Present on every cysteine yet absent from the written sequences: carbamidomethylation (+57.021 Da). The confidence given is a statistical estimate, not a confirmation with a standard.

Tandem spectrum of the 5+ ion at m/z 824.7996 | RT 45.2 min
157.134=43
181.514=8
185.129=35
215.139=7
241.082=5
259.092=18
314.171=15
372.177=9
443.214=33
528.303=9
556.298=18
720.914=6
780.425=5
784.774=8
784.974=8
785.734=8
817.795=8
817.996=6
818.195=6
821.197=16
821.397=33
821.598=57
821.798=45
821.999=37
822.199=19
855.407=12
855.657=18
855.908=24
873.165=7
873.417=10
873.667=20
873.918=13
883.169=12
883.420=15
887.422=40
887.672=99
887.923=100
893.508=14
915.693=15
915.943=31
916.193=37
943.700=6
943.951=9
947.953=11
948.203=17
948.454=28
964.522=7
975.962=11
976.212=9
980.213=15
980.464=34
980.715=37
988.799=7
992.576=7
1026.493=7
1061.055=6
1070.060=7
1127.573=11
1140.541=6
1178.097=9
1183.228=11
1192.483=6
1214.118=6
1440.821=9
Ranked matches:
- ALEEIGAGDQGHMFGYATDETPELM[Oxidation]PLTHVLATQLGYK - speculative
- ALEEIGAGDQGHM[Oxidation]FGYATDETPELMPLTHVLATQLGYK - speculative
The peaks do not settle the modification site.
Observed mass: 4118.962 Da
Peak labels (best match): 157.134 a2 | 185.129 b2 | 314.171 b3 | 372.177 LEE internal | 443.214 b4 | 528.303 a5 | 556.298 b5 | 720.914 y13^2 | 780.425 y7 | 821.197 parent-18^5 | 821.397 parent-17^5 | 821.598 parent-17^5 isotope | 821.798 parent-17^5 2nd isotope | 821.999 parent-17^5 3rd isotope | 893.508 y8 | 992.576 y9 | 1070.060 y19-18^2 | 1127.573 y20-18^2 | 1178.097 y21-18^2 | 1214.118 y22-17^2 | 1440.821 y13

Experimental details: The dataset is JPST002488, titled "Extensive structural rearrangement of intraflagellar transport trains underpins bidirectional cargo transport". The sample was sourced from Chlamydomonas reinhardtii. Deciliated cilia cross-linked in situ with 1 mM DSSO, acetone precipitated, reduced, alkylated, digested with trypsin/LysC, C18 desalted, fractionated by Superdex 30 size exclusion chromatography; Orbitrap Eclipse LC-MS with FAIMS at several compensation voltages. Conditions of this sample: strain: CC-4422 (dhc1b-3, mt+); genotype: dhc1b-3 temperature-sensitive dynein-2 heavy chain mutant; material: cilia; treatment: 34 °C for 10 hours, in situ DSSO cross-linking; medium: Tris-acetate-phosphate (TAP); extract: DSSO cross-linked peptides, size exclusion chromatography fraction; fraction: SEC B2. Protease: trypsin. Instrument used: Orbitrap Eclipse.